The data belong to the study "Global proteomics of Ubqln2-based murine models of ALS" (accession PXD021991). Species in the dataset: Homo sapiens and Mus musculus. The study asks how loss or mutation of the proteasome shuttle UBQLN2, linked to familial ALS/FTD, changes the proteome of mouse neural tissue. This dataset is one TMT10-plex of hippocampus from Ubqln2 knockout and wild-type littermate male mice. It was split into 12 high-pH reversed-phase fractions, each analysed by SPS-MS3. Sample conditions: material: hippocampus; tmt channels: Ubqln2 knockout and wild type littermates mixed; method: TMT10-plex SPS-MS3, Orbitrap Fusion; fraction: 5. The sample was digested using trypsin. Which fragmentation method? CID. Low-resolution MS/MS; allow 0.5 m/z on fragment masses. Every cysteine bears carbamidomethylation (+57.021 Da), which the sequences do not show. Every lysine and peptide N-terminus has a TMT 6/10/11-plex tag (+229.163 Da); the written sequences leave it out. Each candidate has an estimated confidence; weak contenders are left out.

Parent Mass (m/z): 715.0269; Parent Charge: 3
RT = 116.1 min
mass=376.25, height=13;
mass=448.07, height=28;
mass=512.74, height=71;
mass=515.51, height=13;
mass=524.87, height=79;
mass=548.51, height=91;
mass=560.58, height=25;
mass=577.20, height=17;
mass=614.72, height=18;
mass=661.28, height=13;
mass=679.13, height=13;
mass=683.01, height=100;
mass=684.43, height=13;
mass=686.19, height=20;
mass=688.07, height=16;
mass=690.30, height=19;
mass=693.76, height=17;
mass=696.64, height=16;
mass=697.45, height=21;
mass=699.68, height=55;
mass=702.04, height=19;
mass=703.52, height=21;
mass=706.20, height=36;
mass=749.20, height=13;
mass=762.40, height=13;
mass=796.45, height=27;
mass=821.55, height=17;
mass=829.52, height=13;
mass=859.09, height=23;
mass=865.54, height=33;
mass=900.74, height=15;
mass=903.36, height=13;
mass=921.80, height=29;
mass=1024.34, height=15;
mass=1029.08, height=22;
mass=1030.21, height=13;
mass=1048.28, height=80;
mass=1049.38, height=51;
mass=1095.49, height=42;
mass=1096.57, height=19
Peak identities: 512.74 b7 2+ | 524.87 y10 2+ | 560.58 y11 2+ | 749.20 y7 | 796.45 b5 | 821.55 y15 2+ | 859.09 b15-H2O 2+ | 903.36 b16 2+ | 1024.34 b7 | 1048.28 y10 | 1049.38 y10 13C | 1095.49 b8 | 1096.57 b8 13C
Leading candidate: GQSFFVEAPDSPATAAYR
Confidence in the match: 0.90
Modifications: only the fixed ones; Molecular formula: C94[13C]4H144N23[15N]O30; Monoisotopic mass: 2142.0585 Da; Mass error: +0.2 ppm; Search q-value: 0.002; Source protein: Cytosolic Fe-S cluster assembly factor NUBP1 (Nubp1, Q9R060); Position in protein: 280-297; Order not fixed by the main ion series: G1-S3, V6-E7, P9-S11, P12-A16, Y17-R18